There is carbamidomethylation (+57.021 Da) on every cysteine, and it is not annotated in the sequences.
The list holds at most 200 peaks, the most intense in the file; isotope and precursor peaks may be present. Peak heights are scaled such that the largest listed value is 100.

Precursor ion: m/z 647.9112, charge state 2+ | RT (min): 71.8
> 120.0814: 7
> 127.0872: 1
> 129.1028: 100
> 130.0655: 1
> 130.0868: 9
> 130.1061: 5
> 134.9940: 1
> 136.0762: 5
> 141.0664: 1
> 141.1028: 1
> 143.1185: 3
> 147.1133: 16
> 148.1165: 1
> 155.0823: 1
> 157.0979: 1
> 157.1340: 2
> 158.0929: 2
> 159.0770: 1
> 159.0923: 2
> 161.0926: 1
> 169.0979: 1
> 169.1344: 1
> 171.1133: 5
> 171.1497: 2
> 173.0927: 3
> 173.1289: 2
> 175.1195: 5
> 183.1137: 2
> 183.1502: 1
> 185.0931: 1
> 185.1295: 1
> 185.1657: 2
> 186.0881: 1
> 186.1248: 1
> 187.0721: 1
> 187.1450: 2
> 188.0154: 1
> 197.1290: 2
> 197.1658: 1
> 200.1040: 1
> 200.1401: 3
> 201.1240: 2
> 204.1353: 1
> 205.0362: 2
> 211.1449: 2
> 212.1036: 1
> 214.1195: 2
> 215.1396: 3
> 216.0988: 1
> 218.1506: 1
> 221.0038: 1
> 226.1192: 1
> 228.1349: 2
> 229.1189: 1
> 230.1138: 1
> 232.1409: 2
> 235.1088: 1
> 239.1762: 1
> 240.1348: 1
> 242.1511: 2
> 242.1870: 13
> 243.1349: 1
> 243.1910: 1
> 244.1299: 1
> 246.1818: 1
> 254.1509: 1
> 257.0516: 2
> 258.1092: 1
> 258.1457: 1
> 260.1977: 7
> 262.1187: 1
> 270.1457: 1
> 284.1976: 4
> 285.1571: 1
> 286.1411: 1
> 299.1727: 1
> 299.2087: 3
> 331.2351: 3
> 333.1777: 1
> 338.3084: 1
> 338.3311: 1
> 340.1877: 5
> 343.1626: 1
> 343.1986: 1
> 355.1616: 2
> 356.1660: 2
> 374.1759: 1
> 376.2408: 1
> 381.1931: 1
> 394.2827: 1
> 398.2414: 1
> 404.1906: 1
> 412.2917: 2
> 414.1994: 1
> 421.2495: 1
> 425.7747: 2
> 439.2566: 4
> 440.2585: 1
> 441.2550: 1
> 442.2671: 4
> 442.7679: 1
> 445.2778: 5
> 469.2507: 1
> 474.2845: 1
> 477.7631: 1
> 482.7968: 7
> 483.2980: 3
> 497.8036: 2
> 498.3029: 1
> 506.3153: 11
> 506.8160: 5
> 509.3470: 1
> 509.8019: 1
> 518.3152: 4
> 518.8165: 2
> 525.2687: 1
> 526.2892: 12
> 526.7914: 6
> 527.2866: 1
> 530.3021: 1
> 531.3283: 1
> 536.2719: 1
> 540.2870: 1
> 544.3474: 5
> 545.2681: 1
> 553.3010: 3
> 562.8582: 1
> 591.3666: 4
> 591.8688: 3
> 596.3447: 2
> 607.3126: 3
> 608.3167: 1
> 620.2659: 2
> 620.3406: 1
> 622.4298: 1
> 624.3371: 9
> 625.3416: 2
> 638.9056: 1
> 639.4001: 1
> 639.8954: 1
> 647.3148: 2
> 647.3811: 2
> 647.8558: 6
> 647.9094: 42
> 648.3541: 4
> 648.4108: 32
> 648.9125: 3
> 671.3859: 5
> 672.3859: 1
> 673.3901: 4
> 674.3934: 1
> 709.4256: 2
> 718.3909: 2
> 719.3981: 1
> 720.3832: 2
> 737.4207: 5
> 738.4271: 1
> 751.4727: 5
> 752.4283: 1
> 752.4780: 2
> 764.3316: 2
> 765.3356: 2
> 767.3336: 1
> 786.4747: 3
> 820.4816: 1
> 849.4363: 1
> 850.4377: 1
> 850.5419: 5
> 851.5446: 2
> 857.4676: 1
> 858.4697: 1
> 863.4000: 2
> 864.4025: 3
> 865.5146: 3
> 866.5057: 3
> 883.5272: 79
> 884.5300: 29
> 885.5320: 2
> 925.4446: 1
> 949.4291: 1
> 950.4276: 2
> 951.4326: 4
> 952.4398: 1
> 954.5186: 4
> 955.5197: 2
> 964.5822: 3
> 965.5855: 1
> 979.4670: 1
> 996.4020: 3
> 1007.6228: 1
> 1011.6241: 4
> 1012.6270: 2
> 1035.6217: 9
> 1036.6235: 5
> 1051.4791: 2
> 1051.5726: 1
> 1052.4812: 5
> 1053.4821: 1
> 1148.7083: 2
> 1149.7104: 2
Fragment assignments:
y1: 147.1133
y2: 260.1977
y3: 331.2351
y4: 445.2778
y5: 544.3474
y6: 673.3901
y7: 786.4747
y8: 883.5272
y8++: 442.2671
y9: 1011.6241
y9++: 506.3153
y10++: 562.8582
y11++: 591.3666
b2: 171.1133
b3: 284.1976
b4: 412.2917
b5: 509.3470
b6: 622.4298
b7: 751.4727
b7++: 376.2408
b8: 850.5419
b8++: 425.7747
b9: 964.5822
b9++: 482.7968
b10: 1035.6217
b10++: 518.3152
b11: 1148.7083
y1-H2O: 129.1028
y1-NH3: 130.0868
y2-H2O: 242.1870
y8-H2O: 865.5146
y8-NH3: 866.5057
y9-NH3++: 497.8036
b4-H2O: 394.2827
b9-NH3++: 474.2845
b10-NH3++: 509.8019
a2: 143.1185
a10: 1007.6228
precursor-H2O++: 638.9056
precursor-NH3++: 639.4001
precursor++: 647.9094
int AI-CO: 157.1340
int NA-CO: 158.0929
int PL-CO: 183.1502
int AI: 185.1295
int NA: 186.0881
int VN-CO: 186.1248
int EV-CO: 201.1240
int PL: 211.1449
int VN: 214.1195
int LE-CO: 215.1396
int EV: 229.1189
int LE: 243.1349
int VNA: 285.1571
int NAI: 299.1727
int GLK: 299.2087
int PLE: 340.1877
int EVN: 343.1626
int VNAI: 398.2414
int EVNA: 414.1994
int PLEV: 439.2566
int PLEVN: 553.3010
int PLEVNA: 624.3371
y1-H2O isotope: 130.1061
y1 isotope: 148.1165
y2-H2O isotope: 243.1910
int PLEV isotope: 440.2585
y8++ isotope: 442.7679
b9++ isotope: 483.2980
y9-NH3++ isotope: 498.3029
y9++ isotope: 506.8160
b10++ isotope: 518.8165
y11++ isotope: 591.8688
int PLEVNA isotope: 625.3416
precursor++ isotope: 648.4108
precursor++ 2nd isotope: 648.9125
y6 isotope: 674.3934
b7 isotope: 752.4780
b8 isotope: 851.5446
y8 isotope: 884.5300
y8 2nd isotope: 885.5320
b9 isotope: 965.5855
y9 isotope: 1012.6270
b10 isotope: 1036.6235
b11 isotope: 1149.7104
Putative IDs:
1. LGLKPLEVNAIK, 99%
Modified residues: none
Molecular formula: C60H107N15O16
Precursor error: +4.5 ppm
Cleavages seen: 11 of 11
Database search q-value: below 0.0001
Residues the ladder does not order: none

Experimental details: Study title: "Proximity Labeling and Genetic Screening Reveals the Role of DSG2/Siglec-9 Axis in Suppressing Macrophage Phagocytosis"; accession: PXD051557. Material from Homo sapiens was analysed. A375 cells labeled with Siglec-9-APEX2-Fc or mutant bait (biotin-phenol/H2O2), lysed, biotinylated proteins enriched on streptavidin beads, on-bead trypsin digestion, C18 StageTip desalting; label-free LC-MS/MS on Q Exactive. The sample: strain: A375 melanoma cell line; material: cells; extract: streptavidin enrichment of biotinylated proteins. Cleavage enzyme: trypsin. Tandem mass spectra were obtained on Q Exactive by means of HCD fragmentation.